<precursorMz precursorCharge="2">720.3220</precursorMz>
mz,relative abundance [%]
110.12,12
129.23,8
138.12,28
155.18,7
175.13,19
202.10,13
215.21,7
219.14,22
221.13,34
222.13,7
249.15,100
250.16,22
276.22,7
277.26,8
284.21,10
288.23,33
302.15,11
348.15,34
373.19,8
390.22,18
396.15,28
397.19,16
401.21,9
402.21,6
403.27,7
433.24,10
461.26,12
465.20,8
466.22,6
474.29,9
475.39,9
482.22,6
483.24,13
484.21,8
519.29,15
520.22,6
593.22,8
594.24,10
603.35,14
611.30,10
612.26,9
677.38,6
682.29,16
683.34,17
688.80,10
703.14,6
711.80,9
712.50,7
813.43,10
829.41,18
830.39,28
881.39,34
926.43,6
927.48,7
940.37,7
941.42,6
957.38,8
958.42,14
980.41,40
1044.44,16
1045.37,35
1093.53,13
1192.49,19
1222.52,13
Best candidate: (pyro)-QHFSQFYENTR
ID confidence: 99%
Alternatives: -
Calculated mass: 1438.6266 Da | Explained intensity: 38% | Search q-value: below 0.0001
Marked peaks: b2 = 249.15, a2 = 221.13, b3 = 396.15, y1 = 175.13, y6 = 829.41, y3 = 390.22, y8 = 1044.44, y5 = 682.29, y4 = 519.29, b4 = 483.24, imm. H = 110.12, b7(2+) = 461.26, b5 = 611.30, b5-17 = 594.24, b4-18 = 465.20, y7 = 957.38, b5-18 = 593.22, y3-17 = 373.19, y7-17 = 940.37, y2 = 276.22, y4 13C = 520.22

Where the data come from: organism=Salmonella phage SPN3US. Sample conditions: material: cells; medium: M9CA medium with glucose. Protease used: trypsin. Instrument used: Orbitrap Fusion Lumos. Fragment masses are of low resolution, good to about 0.5 m/z.